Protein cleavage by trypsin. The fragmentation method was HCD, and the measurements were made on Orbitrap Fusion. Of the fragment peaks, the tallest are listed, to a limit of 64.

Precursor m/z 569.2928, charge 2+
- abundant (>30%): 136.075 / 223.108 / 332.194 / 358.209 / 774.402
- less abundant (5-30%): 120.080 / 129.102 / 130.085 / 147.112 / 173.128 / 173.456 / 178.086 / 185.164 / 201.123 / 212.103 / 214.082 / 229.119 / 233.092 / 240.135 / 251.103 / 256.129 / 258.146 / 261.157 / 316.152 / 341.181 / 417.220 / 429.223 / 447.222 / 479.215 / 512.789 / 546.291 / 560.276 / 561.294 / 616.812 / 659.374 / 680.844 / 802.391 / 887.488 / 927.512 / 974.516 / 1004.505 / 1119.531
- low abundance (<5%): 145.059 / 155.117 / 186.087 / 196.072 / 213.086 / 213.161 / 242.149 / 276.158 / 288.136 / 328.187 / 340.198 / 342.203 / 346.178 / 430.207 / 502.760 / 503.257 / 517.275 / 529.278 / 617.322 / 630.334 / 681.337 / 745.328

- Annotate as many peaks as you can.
  147.112 [y1 +K], 332.194 [y3 +GQ], 447.222 [y4 +D], 546.291 [y5 +V], 659.374 [y6 +I], 774.402 [y7 +D], 887.488 [y8 +I], 974.516 [y9 +S], 251.103 [b2 +YS], 479.215 [b4 +ID], 129.102 [y1-H2O], 130.085 [y1-NH3], 258.146 [y2-NH3], 233.092 [b2-H2O], 346.178 [b3-H2O], 223.108 [a2], 173.128 [internal SI-CO], 185.164 [internal IV-CO], 186.087 [internal GQ], 201.123 [internal SI], 213.161 [internal IV], 229.119 [internal ID], 316.152 [internal SID], 328.187 [internal DIV], 342.203 [internal IDI], 136.075 [imm Y]

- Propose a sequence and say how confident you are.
  1. YSIDIVDGQK | very high, 99%

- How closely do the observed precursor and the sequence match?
  Calculation gives m/z 569.2930, hence an error of -0.3 ppm.

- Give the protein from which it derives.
  Met-10+ like-protein (HMPREF0397_0168, D5RAD3), residues 187 to 196.

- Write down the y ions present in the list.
  y1, y3, y4, y5, y6, y7, y8 and y9.